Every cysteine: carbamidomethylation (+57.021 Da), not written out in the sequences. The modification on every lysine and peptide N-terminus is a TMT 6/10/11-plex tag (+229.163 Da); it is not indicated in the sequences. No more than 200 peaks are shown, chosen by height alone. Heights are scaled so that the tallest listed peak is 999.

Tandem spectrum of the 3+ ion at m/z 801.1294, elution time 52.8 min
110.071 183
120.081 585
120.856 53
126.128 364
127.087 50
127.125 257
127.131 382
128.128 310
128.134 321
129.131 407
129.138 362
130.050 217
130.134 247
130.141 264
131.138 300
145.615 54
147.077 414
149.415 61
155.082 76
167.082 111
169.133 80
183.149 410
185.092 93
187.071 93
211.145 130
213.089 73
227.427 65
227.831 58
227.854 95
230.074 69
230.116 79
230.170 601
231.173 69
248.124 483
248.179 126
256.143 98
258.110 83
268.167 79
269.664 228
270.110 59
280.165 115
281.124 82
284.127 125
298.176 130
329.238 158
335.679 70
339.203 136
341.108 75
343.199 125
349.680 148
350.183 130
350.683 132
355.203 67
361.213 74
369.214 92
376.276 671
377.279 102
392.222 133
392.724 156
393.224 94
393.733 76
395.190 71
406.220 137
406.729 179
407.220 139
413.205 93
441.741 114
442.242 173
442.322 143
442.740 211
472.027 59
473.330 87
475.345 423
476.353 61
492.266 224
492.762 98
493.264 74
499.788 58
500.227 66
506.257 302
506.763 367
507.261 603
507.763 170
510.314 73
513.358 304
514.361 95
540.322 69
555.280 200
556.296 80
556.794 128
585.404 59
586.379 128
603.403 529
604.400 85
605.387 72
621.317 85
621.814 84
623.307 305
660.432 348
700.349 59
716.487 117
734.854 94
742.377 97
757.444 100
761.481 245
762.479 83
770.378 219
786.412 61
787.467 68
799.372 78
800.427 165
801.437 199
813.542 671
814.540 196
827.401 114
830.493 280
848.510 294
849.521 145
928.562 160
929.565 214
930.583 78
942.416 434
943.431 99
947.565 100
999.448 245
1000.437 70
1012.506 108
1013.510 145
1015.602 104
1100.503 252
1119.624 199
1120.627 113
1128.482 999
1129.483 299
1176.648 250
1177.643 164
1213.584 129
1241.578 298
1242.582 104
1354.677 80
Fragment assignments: 376.276: y1 +K | 475.345: y2 +V | 603.403: y3 +Q | 716.487: y4 +I | 813.542: y5 +P | 928.562: y6 +D | 1015.602: y7 +S | 329.238: b1 +V | 442.322: b2 +L | 513.358: b3 +A | 660.432: b4 +F | 761.481: b5 +T | 848.510: b6 +S | 947.565: b7 +V | 1119.624: b9 +GD | 1176.648: b10 +G | 586.379: y3-NH3 | 499.788: y7-NH3^2+ | 830.493: b6-H2O | 929.565: b7-H2O | 268.167: int(GPL) | 270.110: int(DGP) | 280.165: int(PLS-H2O) | 298.176: int(PLS) | 339.203: int(PIQ) | 413.205: int(PLSD) | 120.081: imm(F) | 230.170: whole tag | 126.128: tag reporter | 127.125: tag reporter | 127.131: tag reporter | 128.128: tag reporter | 128.134: tag reporter | 129.131: tag reporter | 129.138: tag reporter | 130.134: tag reporter | 130.141: tag reporter | 131.138: tag reporter | 231.173: whole tag isotope | 377.279: y1 isotope | 476.353: y2 isotope | 514.361: b3 isotope | 762.479: b5 isotope | 814.540: y5 isotope | 1120.627: b9 isotope | 1177.643: b10 isotope
Putative peptide: VLAFTSVGDGPLSDPIQVK 0.99
Chemical formula: C104[13C]8H183N23[15N]2O32
Monoisotopic mass: 2400.3670 Da
Bond coverage: 16 of 18
Organism: Homo sapiens
Observed mass: 2400.366 Da

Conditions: Sample source (organism): Homo sapiens. The study characterizes the vitreous proteome and phosphoproteome of patients with idiopathic epiretinal membrane, compared with patients with idiopathic macular hole as controls, to find fibrosis-related biomarkers and therapeutic targets. Samples were TMT-labelled and pooled, with parallel reaction monitoring used for verification. Experimental condition: material: vitreous humor. Enzyme used for proteolysis: trypsin. Instrument = Orbitrap Exploris 480; fragmentation = HCD.